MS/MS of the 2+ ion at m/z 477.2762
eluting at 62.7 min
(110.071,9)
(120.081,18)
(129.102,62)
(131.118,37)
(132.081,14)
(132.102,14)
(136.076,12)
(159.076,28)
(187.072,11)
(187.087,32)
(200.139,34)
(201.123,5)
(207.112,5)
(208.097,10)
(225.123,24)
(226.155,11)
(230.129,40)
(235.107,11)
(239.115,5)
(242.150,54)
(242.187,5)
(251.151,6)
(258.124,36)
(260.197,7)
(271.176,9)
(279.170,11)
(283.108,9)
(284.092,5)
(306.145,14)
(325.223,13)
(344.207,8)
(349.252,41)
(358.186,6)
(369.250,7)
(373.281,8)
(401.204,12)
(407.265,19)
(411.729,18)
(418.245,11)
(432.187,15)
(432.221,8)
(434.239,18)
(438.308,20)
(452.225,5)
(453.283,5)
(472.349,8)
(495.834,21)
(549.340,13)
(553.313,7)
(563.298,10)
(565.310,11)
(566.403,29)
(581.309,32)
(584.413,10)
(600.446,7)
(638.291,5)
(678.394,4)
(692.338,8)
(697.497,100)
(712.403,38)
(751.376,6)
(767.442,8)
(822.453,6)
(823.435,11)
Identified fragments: 132.10 = y1, 279.17 = y2, 407.27 = y3, 549.34 = y5, 712.40 = y6, 242.15 = b2, 822.45 = b7, 411.73 = b7 2+, 823.44 = y7-NH3, 225.12 = b2-NH3, 271.18 = AAK internal, 306.15 = YAA internal, 418.25 = AAKF internal, 434.24 = YAAK internal, 120.08 = Imm-F, 136.08 = Imm-Y
Best match: LQYAAKFI, 99%
PTMs: none | Molecular formula: C47H72N10O11 | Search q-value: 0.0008 | Protein match: Death-associated protein kinase 1 (DAPK1, P53355) | Organism: Homo sapiens | Neutral mass: 952.538 Da
Likely also present: AWPKVLKI, 2+, precursor 477.81. Ions: 258.12 = b2, 260.20 = y2, 373.28 = y3, 472.35 = y4, 600.45 = y5, 697.50 = y6

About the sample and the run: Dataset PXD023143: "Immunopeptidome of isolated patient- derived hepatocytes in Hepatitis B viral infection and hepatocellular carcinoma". The sample was taken from Homo sapiens. Recorded for this sample: extract: HLA-I bound peptides (immunoprecipitation). Which protease was used? None; the peptides were measured undigested. Mass spectrometer: Orbitrap Fusion Lumos. Fragmentation method: HCD.